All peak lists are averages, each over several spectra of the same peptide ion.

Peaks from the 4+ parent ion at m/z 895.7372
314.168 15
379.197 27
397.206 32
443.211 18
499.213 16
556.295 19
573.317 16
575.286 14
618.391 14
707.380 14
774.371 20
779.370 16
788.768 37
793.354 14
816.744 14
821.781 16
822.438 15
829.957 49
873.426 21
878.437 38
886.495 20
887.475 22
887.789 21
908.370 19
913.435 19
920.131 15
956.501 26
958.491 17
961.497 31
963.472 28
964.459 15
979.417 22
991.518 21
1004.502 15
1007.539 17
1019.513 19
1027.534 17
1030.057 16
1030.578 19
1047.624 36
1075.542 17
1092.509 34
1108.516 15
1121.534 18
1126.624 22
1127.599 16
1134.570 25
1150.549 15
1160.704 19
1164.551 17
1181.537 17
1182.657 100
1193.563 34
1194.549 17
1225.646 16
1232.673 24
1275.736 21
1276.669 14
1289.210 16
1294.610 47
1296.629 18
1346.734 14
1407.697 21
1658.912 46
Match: EALTFDDVLLVPAHSTVLPNTADLSTQLTKTIR
Estimated confidence: high, 90%
Runners-up: n/a
Modified residues: none | Chemical formula: C159H263N41O52 | Explained intensity: 38% | Backbone bonds with an ion: 12 of 32 | Source protein: Inosine-5'-monophosphate dehydrogenase (guaB, P0ADG7) | Taxon: Escherichia coli | Order not shown by the fragments: E1-L3, T4-L9, P12-H14, S15-V17, P19-T21, S25-L28, T29-R33
Explained peaks:
314.168 b3+
397.206 b4-H2O+
443.211 internal DDVL
499.213 internal PNTAD
618.391 y5+
788.768 y22+++
821.781 y23+++
829.957 y15++
873.426 b8-H2O+
886.495 y16++
961.497 b18++
1004.502 b9+
1030.057 y19++
1030.578 y9-NH3+
1047.624 y9+
1160.704 y10+
1182.657 y22++
1275.736 y11+
1346.734 y12+
1658.912 y15+

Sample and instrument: Taxonomy: Escherichia coli. Fragmented using HCD.